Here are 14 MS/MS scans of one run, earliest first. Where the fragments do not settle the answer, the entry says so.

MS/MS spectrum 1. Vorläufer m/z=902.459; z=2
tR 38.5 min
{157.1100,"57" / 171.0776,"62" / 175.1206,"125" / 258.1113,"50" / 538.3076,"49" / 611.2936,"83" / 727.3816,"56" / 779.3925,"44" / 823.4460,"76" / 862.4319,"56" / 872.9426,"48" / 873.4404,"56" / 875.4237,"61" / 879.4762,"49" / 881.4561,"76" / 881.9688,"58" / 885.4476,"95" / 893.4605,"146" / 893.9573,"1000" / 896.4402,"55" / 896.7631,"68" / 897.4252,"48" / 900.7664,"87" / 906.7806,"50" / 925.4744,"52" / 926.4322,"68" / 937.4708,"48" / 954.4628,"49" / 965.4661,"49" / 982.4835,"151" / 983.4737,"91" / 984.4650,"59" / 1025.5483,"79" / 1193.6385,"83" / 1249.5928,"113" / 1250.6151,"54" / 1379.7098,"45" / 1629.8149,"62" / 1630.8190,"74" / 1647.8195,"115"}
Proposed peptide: RGPNGEVGSAGPP[Oxidation]GPP[Oxidation]GLR - outside chance
What each peak is:
{157.1100,"57" = y1-H2O / 171.0776,"62" = internal P[Oxidation]G / 175.1206,"125" = y1 / 258.1113,"50" = unknown / 538.3076,"49" = y5-NH3 / 611.2936,"83" = b6 / 727.3816,"56" = unknown / 779.3925,"44" = unknown / 823.4460,"76" = unknown / 862.4319,"56" = unknown / 872.9426,"48" = unknown / 873.4404,"56" = unknown / 875.4237,"61" = unknown / 879.4762,"49" = y9 / 881.4561,"76" = unknown / 881.9688,"58" = unknown / 885.4476,"95" = unknown / 893.4605,"146" = precursor-H2O^2+ / 893.9573,"1000" = precursor-NH3^2+ / 896.4402,"55" = unknown / 896.7631,"68" = unknown / 897.4252,"48" = unknown / 900.7664,"87" = unknown / 906.7806,"50" = unknown / 925.4744,"52" = unknown / 926.4322,"68" = unknown / 937.4708,"48" = unknown / 954.4628,"49" = unknown / 965.4661,"49" = b11-NH3 / 982.4835,"151" = b11 / 983.4737,"91" = unknown / 984.4650,"59" = unknown / 1025.5483,"79" = unknown / 1193.6385,"83" = y13 / 1249.5928,"113" = b14 / 1250.6151,"54" = unknown / 1379.7098,"45" = y15 / 1629.8149,"62" = b18 / 1630.8190,"74" = y18-NH3 / 1647.8195,"115" = y18}

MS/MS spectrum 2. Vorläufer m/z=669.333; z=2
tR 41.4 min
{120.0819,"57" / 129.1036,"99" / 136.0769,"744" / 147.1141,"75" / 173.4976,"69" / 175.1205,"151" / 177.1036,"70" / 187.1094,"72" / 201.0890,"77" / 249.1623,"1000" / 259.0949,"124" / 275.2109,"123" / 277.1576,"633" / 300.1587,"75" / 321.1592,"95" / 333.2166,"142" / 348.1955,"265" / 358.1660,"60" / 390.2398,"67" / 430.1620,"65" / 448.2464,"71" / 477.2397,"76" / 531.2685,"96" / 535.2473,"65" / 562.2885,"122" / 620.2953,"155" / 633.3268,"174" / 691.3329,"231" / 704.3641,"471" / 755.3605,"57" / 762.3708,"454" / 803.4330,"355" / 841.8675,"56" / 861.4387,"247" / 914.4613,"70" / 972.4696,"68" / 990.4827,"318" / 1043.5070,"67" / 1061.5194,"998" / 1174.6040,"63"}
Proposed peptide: YLAEVAAGDDK[Carboxymethyl]K - favoured
What each peak is:
{120.0819,"57" = unknown / 129.1036,"99" = y1-H2O / 136.0769,"744" = imm(Y) / 147.1141,"75" = y1 / 173.4976,"69" = unknown / 175.1205,"151" = unknown / 177.1036,"70" = unknown / 187.1094,"72" = unknown / 201.0890,"77" = internal AE / 249.1623,"1000" = a2 / 259.0949,"124" = unknown / 275.2109,"123" = unknown / 277.1576,"633" = b2 / 300.1587,"75" = internal AEV / 321.1592,"95" = unknown / 333.2166,"142" = y2 / 348.1955,"265" = b3 / 358.1660,"60" = unknown / 390.2398,"67" = unknown / 430.1620,"65" = unknown / 448.2464,"71" = y3 / 477.2397,"76" = b4 / 531.2685,"96" = y10^2+ / 535.2473,"65" = unknown / 562.2885,"122" = unknown / 620.2953,"155" = y5 / 633.3268,"174" = unknown / 691.3329,"231" = y6 / 704.3641,"471" = unknown / 755.3605,"57" = unknown / 762.3708,"454" = y7 / 803.4330,"355" = unknown / 841.8675,"56" = unknown / 861.4387,"247" = y8 / 914.4613,"70" = unknown / 972.4696,"68" = y9-H2O / 990.4827,"318" = y9 / 1043.5070,"67" = y10-H2O / 1061.5194,"998" = y10 / 1174.6040,"63" = y11}

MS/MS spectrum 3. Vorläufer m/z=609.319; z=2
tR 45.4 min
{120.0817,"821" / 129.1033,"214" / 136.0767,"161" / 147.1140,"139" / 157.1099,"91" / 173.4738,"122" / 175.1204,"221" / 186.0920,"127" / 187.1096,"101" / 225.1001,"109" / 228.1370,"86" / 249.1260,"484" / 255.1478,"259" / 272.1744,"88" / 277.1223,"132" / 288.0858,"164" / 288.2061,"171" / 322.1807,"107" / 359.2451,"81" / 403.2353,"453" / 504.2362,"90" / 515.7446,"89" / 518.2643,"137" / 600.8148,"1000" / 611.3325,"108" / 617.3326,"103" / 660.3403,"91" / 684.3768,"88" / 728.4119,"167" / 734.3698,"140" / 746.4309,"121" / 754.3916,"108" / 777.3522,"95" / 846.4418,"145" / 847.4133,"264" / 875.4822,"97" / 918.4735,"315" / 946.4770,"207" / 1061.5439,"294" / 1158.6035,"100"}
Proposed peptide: RGEEVLM[Dioxidation]VPR - probable
Modified residues: dioxidation on M7; Bond coverage: 7 of 9; Residues whose order the peaks leave open: G2-E3, V5-L6
What each peak is:
{120.0817,"821" = unknown / 129.1033,"214" = unknown / 136.0767,"161" = unknown / 147.1140,"139" = unknown / 157.1099,"91" = y1-H2O / 173.4738,"122" = unknown / 175.1204,"221" = y1 / 186.0920,"127" = unknown / 187.1096,"101" = unknown / 225.1001,"109" = unknown / 228.1370,"86" = unknown / 249.1260,"484" = unknown / 255.1478,"259" = y2-NH3 / 272.1744,"88" = y2 / 277.1223,"132" = unknown / 288.0858,"164" = unknown / 288.2061,"171" = unknown / 322.1807,"107" = unknown / 359.2451,"81" = unknown / 403.2353,"453" = unknown / 504.2362,"90" = unknown / 515.7446,"89" = unknown / 518.2643,"137" = unknown / 600.8148,"1000" = precursor-NH3^2+ / 611.3325,"108" = unknown / 617.3326,"103" = unknown / 660.3403,"91" = unknown / 684.3768,"88" = b6 / 728.4119,"167" = unknown / 734.3698,"140" = unknown / 746.4309,"121" = y6 / 754.3916,"108" = unknown / 777.3522,"95" = unknown / 846.4418,"145" = unknown / 847.4133,"264" = b7 / 875.4822,"97" = y7 / 918.4735,"315" = unknown / 946.4770,"207" = b8 / 1061.5439,"294" = y9 / 1158.6035,"100" = unknown}

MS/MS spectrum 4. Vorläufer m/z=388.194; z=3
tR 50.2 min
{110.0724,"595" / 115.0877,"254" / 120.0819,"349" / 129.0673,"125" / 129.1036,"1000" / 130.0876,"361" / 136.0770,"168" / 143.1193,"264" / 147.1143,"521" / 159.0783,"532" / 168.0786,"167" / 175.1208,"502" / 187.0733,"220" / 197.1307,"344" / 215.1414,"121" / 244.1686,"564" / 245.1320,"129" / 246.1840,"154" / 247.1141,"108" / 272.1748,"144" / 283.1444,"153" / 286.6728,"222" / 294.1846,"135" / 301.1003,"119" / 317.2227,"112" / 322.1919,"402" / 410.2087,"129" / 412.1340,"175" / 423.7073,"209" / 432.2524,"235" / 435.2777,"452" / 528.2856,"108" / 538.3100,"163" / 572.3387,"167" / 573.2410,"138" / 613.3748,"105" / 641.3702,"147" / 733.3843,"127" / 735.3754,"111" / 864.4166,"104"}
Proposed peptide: QGIEM[Dioxidation]HLFR - probable
Modified residues: dioxidation on M5; Bond coverage: 6 of 8; Residues whose order the peaks leave open: Q1-I3
What each peak is:
{110.0724,"595" = imm(H) / 115.0877,"254" = unknown / 120.0819,"349" = imm(F) / 129.0673,"125" = unknown / 129.1036,"1000" = unknown / 130.0876,"361" = unknown / 136.0770,"168" = unknown / 143.1193,"264" = unknown / 147.1143,"521" = unknown / 159.0783,"532" = unknown / 168.0786,"167" = b2-H2O / 175.1208,"502" = y1 / 187.0733,"220" = unknown / 197.1307,"344" = unknown / 215.1414,"121" = unknown / 244.1686,"564" = unknown / 245.1320,"129" = unknown / 246.1840,"154" = unknown / 247.1141,"108" = unknown / 272.1748,"144" = unknown / 283.1444,"153" = unknown / 286.6728,"222" = y4^2+ / 294.1846,"135" = unknown / 301.1003,"119" = unknown / 317.2227,"112" = unknown / 322.1919,"402" = y2 / 410.2087,"129" = b4-H2O / 412.1340,"175" = unknown / 423.7073,"209" = y6-H2O^2+ / 432.2524,"235" = unknown / 435.2777,"452" = y3 / 528.2856,"108" = unknown / 538.3100,"163" = unknown / 572.3387,"167" = y4 / 573.2410,"138" = b5-H2O / 613.3748,"105" = unknown / 641.3702,"147" = unknown / 733.3843,"127" = unknown / 735.3754,"111" = y5 / 864.4166,"104" = y6}

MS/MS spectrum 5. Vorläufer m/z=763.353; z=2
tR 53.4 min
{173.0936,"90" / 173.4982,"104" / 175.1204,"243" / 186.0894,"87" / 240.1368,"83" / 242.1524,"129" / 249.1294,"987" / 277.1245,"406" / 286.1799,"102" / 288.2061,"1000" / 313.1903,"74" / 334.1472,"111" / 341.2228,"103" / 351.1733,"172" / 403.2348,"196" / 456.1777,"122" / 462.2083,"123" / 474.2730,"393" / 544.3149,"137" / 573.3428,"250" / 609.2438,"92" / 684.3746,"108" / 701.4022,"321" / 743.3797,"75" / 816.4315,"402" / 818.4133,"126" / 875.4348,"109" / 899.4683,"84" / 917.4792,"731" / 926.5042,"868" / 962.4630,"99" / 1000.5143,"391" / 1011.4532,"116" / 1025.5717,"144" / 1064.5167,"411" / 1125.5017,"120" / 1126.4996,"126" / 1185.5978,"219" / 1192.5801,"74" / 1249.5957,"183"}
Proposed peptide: M[Dioxidation]LGQM[Oxidation]TDQVADLR - probable
Modified residues: dioxidation on M1 and oxidation on M5; Bond coverage: 11 of 12; Residues whose order the peaks leave open: M1-L2
What each peak is:
{173.0936,"90" = unknown / 173.4982,"104" = unknown / 175.1204,"243" = y1 / 186.0894,"87" = internal GQ / 240.1368,"83" = unknown / 242.1524,"129" = unknown / 249.1294,"987" = a2 / 277.1245,"406" = b2 / 286.1799,"102" = unknown / 288.2061,"1000" = y2 / 313.1903,"74" = unknown / 334.1472,"111" = b3 / 341.2228,"103" = unknown / 351.1733,"172" = unknown / 403.2348,"196" = y3 / 456.1777,"122" = unknown / 462.2083,"123" = b4 / 474.2730,"393" = y4 / 544.3149,"137" = unknown / 573.3428,"250" = y5 / 609.2438,"92" = b5 / 684.3746,"108" = y6-NH3 / 701.4022,"321" = y6 / 743.3797,"75" = unknown / 816.4315,"402" = y7 / 818.4133,"126" = unknown / 875.4348,"109" = unknown / 899.4683,"84" = y8-H2O / 917.4792,"731" = y8 / 926.5042,"868" = unknown / 962.4630,"99" = unknown / 1000.5143,"391" = y9-CH4SO / 1011.4532,"116" = unknown / 1025.5717,"144" = unknown / 1064.5167,"411" = y9 / 1125.5017,"120" = unknown / 1126.4996,"126" = unknown / 1185.5978,"219" = y11-CH4SO / 1192.5801,"74" = y10 / 1249.5957,"183" = y11}

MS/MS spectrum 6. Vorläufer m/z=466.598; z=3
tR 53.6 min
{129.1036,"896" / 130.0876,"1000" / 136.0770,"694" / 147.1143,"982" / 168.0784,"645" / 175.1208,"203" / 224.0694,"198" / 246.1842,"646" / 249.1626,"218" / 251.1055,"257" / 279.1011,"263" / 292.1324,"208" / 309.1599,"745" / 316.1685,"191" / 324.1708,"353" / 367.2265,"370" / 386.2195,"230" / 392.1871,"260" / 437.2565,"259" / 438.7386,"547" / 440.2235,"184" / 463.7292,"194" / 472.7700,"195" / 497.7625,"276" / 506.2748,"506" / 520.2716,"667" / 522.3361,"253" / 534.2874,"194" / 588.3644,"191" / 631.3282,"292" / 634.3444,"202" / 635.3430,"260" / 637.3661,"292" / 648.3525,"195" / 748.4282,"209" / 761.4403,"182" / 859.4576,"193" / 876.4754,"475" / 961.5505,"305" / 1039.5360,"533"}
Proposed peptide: unknown

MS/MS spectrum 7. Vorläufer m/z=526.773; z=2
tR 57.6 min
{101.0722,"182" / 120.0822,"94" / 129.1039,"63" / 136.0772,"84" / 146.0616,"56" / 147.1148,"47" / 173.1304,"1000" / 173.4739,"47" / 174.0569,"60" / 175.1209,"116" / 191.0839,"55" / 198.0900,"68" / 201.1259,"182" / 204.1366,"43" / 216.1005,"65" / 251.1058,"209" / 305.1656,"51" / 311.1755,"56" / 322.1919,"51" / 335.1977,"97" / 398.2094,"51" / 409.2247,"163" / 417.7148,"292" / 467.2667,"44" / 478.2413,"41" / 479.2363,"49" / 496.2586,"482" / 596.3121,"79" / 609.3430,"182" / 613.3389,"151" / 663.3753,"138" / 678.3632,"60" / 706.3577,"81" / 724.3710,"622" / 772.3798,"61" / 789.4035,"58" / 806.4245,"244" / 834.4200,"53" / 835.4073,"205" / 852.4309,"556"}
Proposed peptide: SLQS[Formyl]ISSFR - probable
Modified residues: formylation on S4; Bond coverage: 7 of 8; Residues whose order the peaks leave open: S1-L2
What each peak is:
{101.0722,"182" = imm(Q) / 120.0822,"94" = imm(F) / 129.1039,"63" = unknown / 136.0772,"84" = unknown / 146.0616,"56" = unknown / 147.1148,"47" = unknown / 173.1304,"1000" = a2 / 173.4739,"47" = unknown / 174.0569,"60" = unknown / 175.1209,"116" = y1 / 191.0839,"55" = unknown / 198.0900,"68" = unknown / 201.1259,"182" = b2 / 204.1366,"43" = unknown / 216.1005,"65" = unknown / 251.1058,"209" = unknown / 305.1656,"51" = y2-NH3 / 311.1755,"56" = b3-H2O / 322.1919,"51" = y2 / 335.1977,"97" = unknown / 398.2094,"51" = unknown / 409.2247,"163" = y3 / 417.7148,"292" = y7-H2O^2+ / 467.2667,"44" = unknown / 478.2413,"41" = unknown / 479.2363,"49" = unknown / 496.2586,"482" = y4 / 596.3121,"79" = unknown / 609.3430,"182" = y5 / 613.3389,"151" = unknown / 663.3753,"138" = unknown / 678.3632,"60" = unknown / 706.3577,"81" = y6-H2O / 724.3710,"622" = y6 / 772.3798,"61" = unknown / 789.4035,"58" = unknown / 806.4245,"244" = unknown / 834.4200,"53" = y7-H2O / 835.4073,"205" = y7-NH3 / 852.4309,"556" = y7}

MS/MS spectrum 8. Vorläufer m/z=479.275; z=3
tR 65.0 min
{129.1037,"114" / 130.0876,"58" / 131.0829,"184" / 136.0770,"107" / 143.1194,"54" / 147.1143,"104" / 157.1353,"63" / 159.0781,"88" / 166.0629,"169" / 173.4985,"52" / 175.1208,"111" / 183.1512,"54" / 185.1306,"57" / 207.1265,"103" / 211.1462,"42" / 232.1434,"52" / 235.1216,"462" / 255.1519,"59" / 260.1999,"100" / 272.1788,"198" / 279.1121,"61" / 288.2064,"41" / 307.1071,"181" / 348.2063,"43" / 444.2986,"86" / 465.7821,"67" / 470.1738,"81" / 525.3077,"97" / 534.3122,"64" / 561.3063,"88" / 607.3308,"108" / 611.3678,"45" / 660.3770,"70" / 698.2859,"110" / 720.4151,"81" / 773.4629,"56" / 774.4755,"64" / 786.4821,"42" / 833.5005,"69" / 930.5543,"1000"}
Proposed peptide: SAIPHPLIM[Dioxidation]GVIR - probable
Modified residues: dioxidation on M9; Bond coverage: 9 of 12; Protein: COP9 signalosome complex subunit 2 (COPS2, A0A8D1PJA4); Residues whose order the peaks leave open: S1-A2, I3-P4, G10-V11
What each peak is:
{129.1037,"114" = unknown / 130.0876,"58" = unknown / 131.0829,"184" = a2 / 136.0770,"107" = unknown / 143.1194,"54" = unknown / 147.1143,"104" = unknown / 157.1353,"63" = internal AI-CO / 159.0781,"88" = b2 / 166.0629,"169" = unknown / 173.4985,"52" = unknown / 175.1208,"111" = y1 / 183.1512,"54" = internal IP-CO / 185.1306,"57" = internal AI / 207.1265,"103" = internal PH-CO / 211.1462,"42" = internal IP / 232.1434,"52" = unknown / 235.1216,"462" = internal PH / 255.1519,"59" = unknown / 260.1999,"100" = unknown / 272.1788,"198" = unknown / 279.1121,"61" = unknown / 288.2064,"41" = y2 / 307.1071,"181" = unknown / 348.2063,"43" = internal IPH / 444.2986,"86" = y4 / 465.7821,"67" = y8^2+ / 470.1738,"81" = unknown / 525.3077,"97" = unknown / 534.3122,"64" = y9^2+ / 561.3063,"88" = unknown / 607.3308,"108" = y5 / 611.3678,"45" = unknown / 660.3770,"70" = unknown / 698.2859,"110" = unknown / 720.4151,"81" = y6 / 773.4629,"56" = unknown / 774.4755,"64" = unknown / 786.4821,"42" = unknown / 833.5005,"69" = y7 / 930.5543,"1000" = y8}

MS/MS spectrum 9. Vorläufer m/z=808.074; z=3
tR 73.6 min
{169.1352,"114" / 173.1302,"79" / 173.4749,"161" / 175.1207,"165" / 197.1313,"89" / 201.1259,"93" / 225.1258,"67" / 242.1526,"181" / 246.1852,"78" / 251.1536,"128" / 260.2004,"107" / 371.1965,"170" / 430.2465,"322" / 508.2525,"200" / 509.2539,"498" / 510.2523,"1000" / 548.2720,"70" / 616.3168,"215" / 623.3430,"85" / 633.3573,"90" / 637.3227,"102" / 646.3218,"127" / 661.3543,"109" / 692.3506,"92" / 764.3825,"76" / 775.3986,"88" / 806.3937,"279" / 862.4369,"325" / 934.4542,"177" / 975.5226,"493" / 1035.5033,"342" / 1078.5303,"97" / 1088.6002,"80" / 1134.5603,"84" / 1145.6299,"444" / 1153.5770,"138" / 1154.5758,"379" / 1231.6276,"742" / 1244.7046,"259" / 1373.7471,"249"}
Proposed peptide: LSNSAYQSINIPVTQNM[Dioxidation]VPSAR - uncertain
What each peak is:
{169.1352,"114" = unknown / 173.1302,"79" = a2 / 173.4749,"161" = unknown / 175.1207,"165" = y1 / 197.1313,"89" = unknown / 201.1259,"93" = b2 / 225.1258,"67" = unknown / 242.1526,"181" = unknown / 246.1852,"78" = unknown / 251.1536,"128" = unknown / 260.2004,"107" = unknown / 371.1965,"170" = unknown / 430.2465,"322" = y4 / 508.2525,"200" = unknown / 509.2539,"498" = y9-H2O^2+ / 510.2523,"1000" = unknown / 548.2720,"70" = unknown / 616.3168,"215" = y11^2+ / 623.3430,"85" = unknown / 633.3573,"90" = unknown / 637.3227,"102" = unknown / 646.3218,"127" = unknown / 661.3543,"109" = unknown / 692.3506,"92" = y6 / 764.3825,"76" = unknown / 775.3986,"88" = unknown / 806.3937,"279" = y7 / 862.4369,"325" = unknown / 934.4542,"177" = y8 / 975.5226,"493" = unknown / 1035.5033,"342" = y9 / 1078.5303,"97" = b10 / 1088.6002,"80" = unknown / 1134.5603,"84" = unknown / 1145.6299,"444" = unknown / 1153.5770,"138" = unknown / 1154.5758,"379" = unknown / 1231.6276,"742" = y11 / 1244.7046,"259" = unknown / 1373.7471,"249" = unknown}

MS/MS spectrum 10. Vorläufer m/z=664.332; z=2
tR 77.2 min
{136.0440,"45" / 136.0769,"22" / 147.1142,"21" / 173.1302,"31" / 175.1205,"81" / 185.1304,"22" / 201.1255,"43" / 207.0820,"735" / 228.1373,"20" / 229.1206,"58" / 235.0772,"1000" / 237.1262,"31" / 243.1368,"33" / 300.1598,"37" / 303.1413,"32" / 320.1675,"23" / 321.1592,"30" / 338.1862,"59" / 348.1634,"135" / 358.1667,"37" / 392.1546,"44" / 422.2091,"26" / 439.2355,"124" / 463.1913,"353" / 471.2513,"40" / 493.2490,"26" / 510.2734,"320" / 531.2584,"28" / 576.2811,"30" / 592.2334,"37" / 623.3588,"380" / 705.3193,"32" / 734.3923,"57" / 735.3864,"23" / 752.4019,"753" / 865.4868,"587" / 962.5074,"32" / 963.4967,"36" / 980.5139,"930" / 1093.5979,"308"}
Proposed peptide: M[Dioxidation]ALDIEIATYR - probable
Modified residues: dioxidation on M1; Bond coverage: 9 of 10; Residues whose order the peaks leave open: M1-A2
What each peak is:
{136.0440,"45" = a1 / 136.0769,"22" = imm(Y) / 147.1142,"21" = unknown / 173.1302,"31" = unknown / 175.1205,"81" = y1 / 185.1304,"22" = internal AL / 201.1255,"43" = internal LD-CO / 207.0820,"735" = a2 / 228.1373,"20" = unknown / 229.1206,"58" = internal LD / 235.0772,"1000" = b2 / 237.1262,"31" = unknown / 243.1368,"33" = internal IE / 300.1598,"37" = internal ALD / 303.1413,"32" = unknown / 320.1675,"23" = a3 / 321.1592,"30" = y2-NH3 / 338.1862,"59" = y2 / 348.1634,"135" = b3 / 358.1667,"37" = internal DIE / 392.1546,"44" = unknown / 422.2091,"26" = y3-NH3 / 439.2355,"124" = y3 / 463.1913,"353" = b4 / 471.2513,"40" = internal LDIE / 493.2490,"26" = y4-NH3 / 510.2734,"320" = y4 / 531.2584,"28" = unknown / 576.2811,"30" = b5 / 592.2334,"37" = unknown / 623.3588,"380" = y5 / 705.3193,"32" = b6 / 734.3923,"57" = y6-H2O / 735.3864,"23" = unknown / 752.4019,"753" = y6 / 865.4868,"587" = y7 / 962.5074,"32" = y8-H2O / 963.4967,"36" = y8-NH3 / 980.5139,"930" = y8 / 1093.5979,"308" = y9}

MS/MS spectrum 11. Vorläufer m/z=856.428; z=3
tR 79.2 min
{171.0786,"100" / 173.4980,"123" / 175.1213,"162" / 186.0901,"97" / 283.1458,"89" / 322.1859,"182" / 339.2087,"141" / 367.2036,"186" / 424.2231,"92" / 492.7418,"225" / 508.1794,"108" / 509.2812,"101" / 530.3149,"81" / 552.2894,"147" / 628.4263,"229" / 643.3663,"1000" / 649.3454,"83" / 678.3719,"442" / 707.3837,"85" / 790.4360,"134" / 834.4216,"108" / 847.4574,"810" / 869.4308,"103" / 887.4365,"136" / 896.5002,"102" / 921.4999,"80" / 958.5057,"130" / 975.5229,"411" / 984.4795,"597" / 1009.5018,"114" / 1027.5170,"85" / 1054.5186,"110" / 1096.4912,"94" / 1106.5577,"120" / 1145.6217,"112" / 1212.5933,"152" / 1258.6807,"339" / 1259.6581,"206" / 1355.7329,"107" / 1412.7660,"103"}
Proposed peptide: GQP[Oxidation]GPVGPQGYTGPP[Oxidation]GLQGFP[Oxidation]GLQGR - outside chance / GQPGP[Oxidation]VGPQGYTGPP[Oxidation]GLQGFP[Oxidation]GLQGR - outside chance
The fragments leave the site open.
What each peak is, taking the likeliest candidate:
{171.0786,"100" = unknown / 173.4980,"123" = unknown / 175.1213,"162" = y1 / 186.0901,"97" = b2 / 283.1458,"89" = internal GPQ / 322.1859,"182" = y6^2+ / 339.2087,"141" = unknown / 367.2036,"186" = internal P[Oxidation]GPV / 424.2231,"92" = y8^2+ / 492.7418,"225" = unknown / 508.1794,"108" = unknown / 509.2812,"101" = internal PP[Oxidation]GLQ / 530.3149,"81" = y5 / 552.2894,"147" = b6 / 628.4263,"229" = unknown / 643.3663,"1000" = y6 / 649.3454,"83" = unknown / 678.3719,"442" = y13^2+ / 707.3837,"85" = unknown / 790.4360,"134" = y7 / 834.4216,"108" = b9 / 847.4574,"810" = y8 / 869.4308,"103" = unknown / 887.4365,"136" = unknown / 896.5002,"102" = unknown / 921.4999,"80" = unknown / 958.5057,"130" = y9-NH3 / 975.5229,"411" = y9 / 984.4795,"597" = unknown / 1009.5018,"114" = unknown / 1027.5170,"85" = unknown / 1054.5186,"110" = b11 / 1096.4912,"94" = unknown / 1106.5577,"120" = y22^2+ / 1145.6217,"112" = y11 / 1212.5933,"152" = b13 / 1258.6807,"339" = y12 / 1259.6581,"206" = unknown / 1355.7329,"107" = y13 / 1412.7660,"103" = y14}

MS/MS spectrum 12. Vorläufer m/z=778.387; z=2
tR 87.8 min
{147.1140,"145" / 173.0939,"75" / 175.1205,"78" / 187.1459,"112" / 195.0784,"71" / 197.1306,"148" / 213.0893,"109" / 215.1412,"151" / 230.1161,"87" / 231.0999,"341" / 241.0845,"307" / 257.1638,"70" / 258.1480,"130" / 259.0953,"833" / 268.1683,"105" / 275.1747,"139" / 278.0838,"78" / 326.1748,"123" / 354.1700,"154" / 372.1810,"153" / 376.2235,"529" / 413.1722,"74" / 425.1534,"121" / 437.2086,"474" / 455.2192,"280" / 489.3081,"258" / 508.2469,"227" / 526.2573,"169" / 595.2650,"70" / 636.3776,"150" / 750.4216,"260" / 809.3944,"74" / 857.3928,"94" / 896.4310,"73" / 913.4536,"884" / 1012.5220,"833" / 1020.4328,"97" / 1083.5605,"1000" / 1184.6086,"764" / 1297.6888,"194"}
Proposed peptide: EELTAVM[Dioxidation]NFLTQK - probable
Modified residues: dioxidation on M7; Bond coverage: 11 of 12; Residues whose order the peaks leave open: none
What each peak is:
{147.1140,"145" = y1 / 173.0939,"75" = internal TA / 175.1205,"78" = unknown / 187.1459,"112" = internal LT-CO / 195.0784,"71" = unknown / 197.1306,"148" = internal LT-H2O / 213.0893,"109" = unknown / 215.1412,"151" = internal LT / 230.1161,"87" = internal TQ / 231.0999,"341" = a2 / 241.0845,"307" = b2-H2O / 257.1638,"70" = y2-H2O / 258.1480,"130" = y2-NH3 / 259.0953,"833" = b2 / 268.1683,"105" = unknown / 275.1747,"139" = y2 / 278.0838,"78" = internal M[Dioxidation]N / 326.1748,"123" = unknown / 354.1700,"154" = b3-H2O / 372.1810,"153" = b3 / 376.2235,"529" = y3 / 413.1722,"74" = unknown / 425.1534,"121" = internal M[Dioxidation]NF / 437.2086,"474" = unknown / 455.2192,"280" = b4-H2O / 489.3081,"258" = y4 / 508.2469,"227" = unknown / 526.2573,"169" = b5-H2O / 595.2650,"70" = unknown / 636.3776,"150" = y5 / 750.4216,"260" = y6 / 809.3944,"74" = unknown / 857.3928,"94" = unknown / 896.4310,"73" = y7-NH3 / 913.4536,"884" = y7 / 1012.5220,"833" = y8 / 1020.4328,"97" = unknown / 1083.5605,"1000" = y9 / 1184.6086,"764" = y10 / 1297.6888,"194" = y11}

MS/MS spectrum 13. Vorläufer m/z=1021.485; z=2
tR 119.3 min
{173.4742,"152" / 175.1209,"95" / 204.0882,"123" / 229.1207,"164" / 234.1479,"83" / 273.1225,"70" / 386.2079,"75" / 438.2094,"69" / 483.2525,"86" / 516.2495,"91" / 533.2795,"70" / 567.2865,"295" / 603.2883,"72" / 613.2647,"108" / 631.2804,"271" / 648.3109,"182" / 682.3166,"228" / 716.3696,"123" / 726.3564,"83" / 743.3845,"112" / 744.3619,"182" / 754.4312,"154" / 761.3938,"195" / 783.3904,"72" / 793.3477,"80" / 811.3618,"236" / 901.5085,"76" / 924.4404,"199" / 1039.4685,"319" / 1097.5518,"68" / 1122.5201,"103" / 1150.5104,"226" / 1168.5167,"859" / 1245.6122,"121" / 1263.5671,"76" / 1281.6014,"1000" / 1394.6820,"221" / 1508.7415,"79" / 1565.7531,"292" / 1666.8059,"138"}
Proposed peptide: LDFTGNLIEDIEDGT[Formyl]FSK - favoured / LDFTGNLIEDIEDGTFS[Formyl]K - outside chance
The fragments leave the site open.
Protein: Mimecan (OGN, A0A8D0X3E2)
What each peak is, taking the likeliest candidate:
{173.4742,"152" = unknown / 175.1209,"95" = unknown / 204.0882,"123" = unknown / 229.1207,"164" = b2 / 234.1479,"83" = y2 / 273.1225,"70" = internal TGN / 386.2079,"75" = internal TGNL / 438.2094,"69" = unknown / 483.2525,"86" = unknown / 516.2495,"91" = b5-H2O / 533.2795,"70" = unknown / 567.2865,"295" = y5 / 603.2883,"72" = unknown / 613.2647,"108" = unknown / 631.2804,"271" = b6-NH3 / 648.3109,"182" = b6 / 682.3166,"228" = y6 / 716.3696,"123" = unknown / 726.3564,"83" = unknown / 743.3845,"112" = b7-H2O / 744.3619,"182" = b7-NH3 / 754.4312,"154" = unknown / 761.3938,"195" = b7 / 783.3904,"72" = y14^2+ / 793.3477,"80" = y7-H2O / 811.3618,"236" = y7 / 901.5085,"76" = unknown / 924.4404,"199" = y8 / 1039.4685,"319" = y9 / 1097.5518,"68" = unknown / 1122.5201,"103" = unknown / 1150.5104,"226" = y10-H2O / 1168.5167,"859" = y10 / 1245.6122,"121" = unknown / 1263.5671,"76" = y11-H2O / 1281.6014,"1000" = y11 / 1394.6820,"221" = y12 / 1508.7415,"79" = y13 / 1565.7531,"292" = y14 / 1666.8059,"138" = y15}

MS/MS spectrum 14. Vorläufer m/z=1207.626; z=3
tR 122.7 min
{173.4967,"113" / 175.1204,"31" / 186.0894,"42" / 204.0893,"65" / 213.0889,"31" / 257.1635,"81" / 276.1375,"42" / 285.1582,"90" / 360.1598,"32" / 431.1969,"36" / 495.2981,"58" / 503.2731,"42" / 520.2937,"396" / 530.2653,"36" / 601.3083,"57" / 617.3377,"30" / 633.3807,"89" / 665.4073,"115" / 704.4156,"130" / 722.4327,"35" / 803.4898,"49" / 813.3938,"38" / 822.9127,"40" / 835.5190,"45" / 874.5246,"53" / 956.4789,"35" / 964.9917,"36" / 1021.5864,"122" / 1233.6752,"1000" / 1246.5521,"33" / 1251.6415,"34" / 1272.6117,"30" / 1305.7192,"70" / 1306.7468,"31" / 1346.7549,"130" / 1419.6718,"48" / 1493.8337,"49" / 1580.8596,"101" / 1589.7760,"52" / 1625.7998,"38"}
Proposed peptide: no peptide assigned

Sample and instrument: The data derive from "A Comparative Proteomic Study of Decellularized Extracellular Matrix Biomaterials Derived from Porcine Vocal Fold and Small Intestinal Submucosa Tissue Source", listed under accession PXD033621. Species sampled: Sus scrofa. Conditions of this sample: material: small intestinal submucosa; treatment: decellularized (commercial). Proteolysis was carried out with trypsin. Recorded on Orbitrap Fusion.